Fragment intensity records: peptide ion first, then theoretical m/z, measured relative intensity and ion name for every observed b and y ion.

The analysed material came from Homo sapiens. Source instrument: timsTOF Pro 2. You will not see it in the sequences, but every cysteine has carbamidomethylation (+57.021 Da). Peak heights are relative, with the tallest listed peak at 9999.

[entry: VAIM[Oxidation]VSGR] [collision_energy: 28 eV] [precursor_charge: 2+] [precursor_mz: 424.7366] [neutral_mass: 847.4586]
[319.172,5043] y3
[418.241,9999] y4
[565.276,3361] y5
[678.360,7817] y6
[749.397,4453] y7
//

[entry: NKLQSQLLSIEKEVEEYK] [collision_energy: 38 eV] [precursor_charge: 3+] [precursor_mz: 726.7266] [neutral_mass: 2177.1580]
[310.176,9272] y2
[350.193,8544] b6++
[356.229,8363] b3
[406.735,7543] b7++
[439.219,3091] y3
[462.737,6362] y7++
[484.288,1091] b4
[506.793,6816] b9++
[527.259,7817] y8++
[568.261,1091] y4
[571.320,5092] b5
[627.317,7182] y10++
[667.330,6635] y5
[683.859,9999] y11++
[699.378,4272] b6
[756.425,3635] b13++
[796.372,6635] y6
[804.430,6908] y13++
[805.959,7182] b14++
[812.462,8363] b7
[847.946,7817] y14++
[870.481,5546] b15++
[911.975,7001] y15++
[924.467,4362] y7
[925.547,9999] b8
[935.002,7455] b16++
[968.517,5000] y16++
[1012.579,4909] b9
[1053.510,7270] y8
[1125.663,3454] b10
[1166.594,4182] y9
[1253.626,3818] y10
[1366.710,4182] y11
[1479.794,5454] y12
[1694.885,5908] y14
//

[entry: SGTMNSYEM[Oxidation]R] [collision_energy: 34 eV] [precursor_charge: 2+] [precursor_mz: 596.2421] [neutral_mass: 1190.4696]
[246.108,9999] b3
[377.149,7612] b4
[451.197,1009] y3
[578.224,3669] b6
[614.260,5322] y4
[701.292,9081] y5
[815.335,6513] y6
[946.376,3486] y7
//

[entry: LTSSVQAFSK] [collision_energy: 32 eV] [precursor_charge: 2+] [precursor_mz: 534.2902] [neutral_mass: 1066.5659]
[215.139,7997] b2
[381.213,5903] y3
[452.250,9999] y4
[580.309,6284] y5
[679.377,6474] y6
[766.409,7616] y7
[853.441,6191] y8
[921.468,2856] b9
[954.489,7524] y9
//

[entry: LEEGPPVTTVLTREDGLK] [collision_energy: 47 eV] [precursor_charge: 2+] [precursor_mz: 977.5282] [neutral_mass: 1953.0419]
[432.245,9999] y4
[722.372,4384] b7
[818.437,9042] y7
[1136.620,7533] b11
[1428.806,7260] y13
[1582.880,7260] y15
//